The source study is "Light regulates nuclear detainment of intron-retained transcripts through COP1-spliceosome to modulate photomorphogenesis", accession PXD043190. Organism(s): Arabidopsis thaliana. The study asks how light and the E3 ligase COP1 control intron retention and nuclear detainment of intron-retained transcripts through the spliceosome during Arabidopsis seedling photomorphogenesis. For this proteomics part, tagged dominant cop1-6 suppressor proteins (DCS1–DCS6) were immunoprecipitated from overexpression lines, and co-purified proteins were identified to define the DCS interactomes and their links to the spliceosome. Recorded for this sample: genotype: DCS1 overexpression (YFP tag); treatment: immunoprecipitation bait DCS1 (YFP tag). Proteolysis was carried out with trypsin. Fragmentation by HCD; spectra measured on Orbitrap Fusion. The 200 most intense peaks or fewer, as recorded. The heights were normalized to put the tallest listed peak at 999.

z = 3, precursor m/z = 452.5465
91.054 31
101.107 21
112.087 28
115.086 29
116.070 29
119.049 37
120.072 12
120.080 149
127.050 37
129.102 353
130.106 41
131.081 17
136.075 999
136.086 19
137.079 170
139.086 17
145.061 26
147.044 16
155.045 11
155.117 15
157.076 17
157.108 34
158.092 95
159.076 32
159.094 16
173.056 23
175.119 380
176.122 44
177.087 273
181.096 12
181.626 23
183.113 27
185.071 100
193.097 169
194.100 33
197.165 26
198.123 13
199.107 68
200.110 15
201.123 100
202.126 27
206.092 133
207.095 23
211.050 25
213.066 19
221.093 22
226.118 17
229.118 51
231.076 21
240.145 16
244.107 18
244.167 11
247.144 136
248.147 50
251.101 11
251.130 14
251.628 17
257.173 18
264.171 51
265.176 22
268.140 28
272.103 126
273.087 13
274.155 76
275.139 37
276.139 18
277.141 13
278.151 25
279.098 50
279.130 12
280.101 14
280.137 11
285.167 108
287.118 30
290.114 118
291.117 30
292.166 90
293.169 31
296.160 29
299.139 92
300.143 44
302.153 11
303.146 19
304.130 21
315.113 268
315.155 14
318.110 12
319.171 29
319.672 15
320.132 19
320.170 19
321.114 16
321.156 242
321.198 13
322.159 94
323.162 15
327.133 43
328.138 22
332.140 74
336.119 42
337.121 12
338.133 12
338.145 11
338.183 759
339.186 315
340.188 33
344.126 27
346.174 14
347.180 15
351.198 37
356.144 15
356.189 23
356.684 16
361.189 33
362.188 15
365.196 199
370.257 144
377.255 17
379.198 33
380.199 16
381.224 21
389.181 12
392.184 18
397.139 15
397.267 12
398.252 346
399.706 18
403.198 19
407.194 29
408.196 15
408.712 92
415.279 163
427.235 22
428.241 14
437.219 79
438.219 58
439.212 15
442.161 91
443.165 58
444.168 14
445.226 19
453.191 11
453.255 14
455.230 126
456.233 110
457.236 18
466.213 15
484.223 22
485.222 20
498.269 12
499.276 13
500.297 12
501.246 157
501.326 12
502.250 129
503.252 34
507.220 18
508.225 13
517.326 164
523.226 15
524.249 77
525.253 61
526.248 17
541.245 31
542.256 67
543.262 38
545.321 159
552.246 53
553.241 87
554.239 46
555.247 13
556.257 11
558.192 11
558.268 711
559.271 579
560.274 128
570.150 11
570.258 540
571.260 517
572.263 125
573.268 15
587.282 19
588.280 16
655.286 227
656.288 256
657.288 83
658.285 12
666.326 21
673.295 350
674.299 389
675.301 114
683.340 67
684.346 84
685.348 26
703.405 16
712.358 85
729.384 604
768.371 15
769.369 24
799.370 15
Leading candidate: KYYDIDGYYR (prob. 0.99)
Chemical formula: C64H86N14O19
Explained intensity: 44%
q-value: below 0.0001
Order not fixed by the main ion series: K1-Y2
Identified fragments: 175.12 is y1, 338.18 is y2, 501.25 is y3, 251.13 is y3^2, 558.27 is y4, 673.30 is y5, 292.17 is b2, 455.23 is b3, 570.26 is b4, 683.34 is b5, 157.11 is y1-H2O, 158.09 is y1-NH3, 320.17 is y2-H2O, 321.16 is y2-NH3, 484.22 is y3-NH3, 541.25 is y4-NH3, 655.29 is y5-H2O, 768.37 is y6-H2O, 274.16 is b2-H2O, 275.14 is b2-NH3, 437.22 is b3-H2O, 552.25 is b4-H2O, 101.11 is a1, 264.17 is a2, 427.24 is a3, 145.06 is internal-DG-CO, 173.06 is internal-DG, 193.10 is internal-GY-CO, 201.12 is internal-DI-CO, 221.09 is internal-GY, 229.12 is internal-DI, 251.10 is internal-YD-CO, 279.10 is internal-YD, 299.14 is internal-YY-CO, 327.13 is internal-YY, 336.12 is internal-DGY, 392.18 is internal-YDI, 442.16 is internal-YYD, 555.25 is internal-YYDI, 112.09 is immonium R-NH3, 136.08 is immonium Y, 137.08 is immonium Y isotope, 159.09 is y1-NH3 isotope, 176.12 is y1 isotope, 194.10 is internal-GY-CO isotope, 202.13 is internal-DI-CO isotope, 265.18 is a2 isotope, 280.10 is internal-YD isotope, 293.17 is b2 isotope, 300.14 is internal-YY-CO isotope, 322.16 is y2-NH3 isotope, 323.16 is y2-NH3 2nd isotope, 328.14 is internal-YY isotope, 337.12 is internal-DGY isotope, 339.19 is y2 isotope, 340.19 is y2 2nd isotope, 443.17 is internal-YYD isotope, 444.17 is internal-YYD 2nd isotope